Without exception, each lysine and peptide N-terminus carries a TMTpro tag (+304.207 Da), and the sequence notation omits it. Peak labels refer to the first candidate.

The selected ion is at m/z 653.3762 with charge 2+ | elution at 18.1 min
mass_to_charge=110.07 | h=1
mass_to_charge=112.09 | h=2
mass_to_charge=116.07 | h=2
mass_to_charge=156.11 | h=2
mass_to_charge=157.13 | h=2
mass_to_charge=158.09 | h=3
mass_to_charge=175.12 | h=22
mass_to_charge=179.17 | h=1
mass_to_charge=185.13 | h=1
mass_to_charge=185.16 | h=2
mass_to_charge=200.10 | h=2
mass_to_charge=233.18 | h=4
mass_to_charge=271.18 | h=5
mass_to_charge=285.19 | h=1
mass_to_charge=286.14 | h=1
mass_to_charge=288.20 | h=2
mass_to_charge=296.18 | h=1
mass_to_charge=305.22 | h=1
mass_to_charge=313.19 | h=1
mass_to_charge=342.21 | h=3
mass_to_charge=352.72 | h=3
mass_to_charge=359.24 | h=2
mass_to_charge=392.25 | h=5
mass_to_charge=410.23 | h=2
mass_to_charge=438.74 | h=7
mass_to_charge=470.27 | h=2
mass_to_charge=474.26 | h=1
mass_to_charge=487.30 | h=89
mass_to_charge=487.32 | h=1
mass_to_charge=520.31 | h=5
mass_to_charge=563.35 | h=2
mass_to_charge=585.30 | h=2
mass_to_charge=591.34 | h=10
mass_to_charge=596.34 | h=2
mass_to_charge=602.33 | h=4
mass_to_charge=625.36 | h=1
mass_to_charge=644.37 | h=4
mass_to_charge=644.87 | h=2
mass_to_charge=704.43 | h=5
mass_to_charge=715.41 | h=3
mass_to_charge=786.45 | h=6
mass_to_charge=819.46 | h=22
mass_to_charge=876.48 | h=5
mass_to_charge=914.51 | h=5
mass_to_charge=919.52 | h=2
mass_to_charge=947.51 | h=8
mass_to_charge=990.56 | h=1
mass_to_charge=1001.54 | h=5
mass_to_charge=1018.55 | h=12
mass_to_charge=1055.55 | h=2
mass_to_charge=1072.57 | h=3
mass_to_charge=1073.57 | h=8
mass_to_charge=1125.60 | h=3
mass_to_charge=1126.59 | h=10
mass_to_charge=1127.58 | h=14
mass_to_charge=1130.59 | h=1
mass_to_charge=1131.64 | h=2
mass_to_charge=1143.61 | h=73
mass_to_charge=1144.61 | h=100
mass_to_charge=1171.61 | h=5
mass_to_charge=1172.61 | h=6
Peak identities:
ion	m/z
imm(R-NH3)	112.09
int(AL-CO)	157.13
y1-NH3+	158.09
y1+	175.12
int(AL)	185.13
int(QA)	200.10
y2-NH3+	271.18
int(LDG)	286.14
y2+	288.20
tag ion	305.22
int(QAL)	313.19
y3-NH3+	342.21
y3+	359.24
b1+	392.25
y5-NH3+	470.27
y5+	487.30
b2+	520.31
a3+	563.35
y6-NH3+	585.30
b3+	591.34
y6+	602.33
precursor-H2O++	644.37
precursor-NH3++	644.87
b4+	704.43
y7+	715.41
y8+	786.45
b5+	819.46
b6+	876.48
y9+	914.51
a7+	919.52
b7+	947.51
a8+	990.56
b8-NH3+	1001.54
b8+	1018.55
b9+	1131.64
Top candidate: SQALDGAAIR
Confidence in the match: 0.99
PTMs: only the fixed ones
Elemental formula: C49[13C]7H97N15[15N]2O18
Precursor error: +0.4 ppm
Explained intensity: 49%
Taxon: Mus musculus
Measured neutral mass: 1304.738 Da

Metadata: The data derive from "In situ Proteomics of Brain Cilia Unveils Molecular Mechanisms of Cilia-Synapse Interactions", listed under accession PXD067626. Species of origin: Mus musculus. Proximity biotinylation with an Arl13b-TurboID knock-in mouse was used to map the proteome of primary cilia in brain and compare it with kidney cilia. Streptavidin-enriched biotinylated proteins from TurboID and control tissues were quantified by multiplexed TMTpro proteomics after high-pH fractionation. Conditions of this sample: extract: streptavidin-enriched biotinylated proteins; fraction: fraction 4. The protein sample was treated with trypsin for digestion. Tandem mass spectra were obtained by HCD.